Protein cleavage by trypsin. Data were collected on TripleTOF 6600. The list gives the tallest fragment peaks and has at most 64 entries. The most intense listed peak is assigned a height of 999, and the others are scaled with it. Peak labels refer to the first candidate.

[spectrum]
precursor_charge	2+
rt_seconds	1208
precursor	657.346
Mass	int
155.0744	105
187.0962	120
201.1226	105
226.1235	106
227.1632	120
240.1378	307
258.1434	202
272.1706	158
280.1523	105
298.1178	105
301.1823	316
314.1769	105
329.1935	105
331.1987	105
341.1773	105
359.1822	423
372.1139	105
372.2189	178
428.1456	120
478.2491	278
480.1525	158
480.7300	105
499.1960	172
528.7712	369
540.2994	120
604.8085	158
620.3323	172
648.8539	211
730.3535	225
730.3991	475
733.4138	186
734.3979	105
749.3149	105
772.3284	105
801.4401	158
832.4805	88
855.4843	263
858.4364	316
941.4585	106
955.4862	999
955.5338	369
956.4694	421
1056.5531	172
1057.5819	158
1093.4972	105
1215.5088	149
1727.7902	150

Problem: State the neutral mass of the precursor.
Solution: 1312.677 Da, the result of (m/z minus 1.00728) times 2.

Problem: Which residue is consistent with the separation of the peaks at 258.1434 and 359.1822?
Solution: Observed difference: 101.0388. Matching residue: threonine (T). Residue mass: 101.0477.

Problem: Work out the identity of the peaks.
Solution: 955.4862 = y11+, 730.3991 = y8+, 359.1822 = b4+, 528.7712 = y12++, 301.1823 = y3+, 858.4364 = y10+, 240.1378 = b3-H2O+, 478.2491 = y11++, 258.1434 = b3+, 372.2189 = y4+, 620.3323 = y14-NH3++, 1056.5531 = y12+, 201.1226 = int TV, 341.1773 = b4-H2O+

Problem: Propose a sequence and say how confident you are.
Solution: GTVTPGAPGFGAPGK
Reliability: 0.99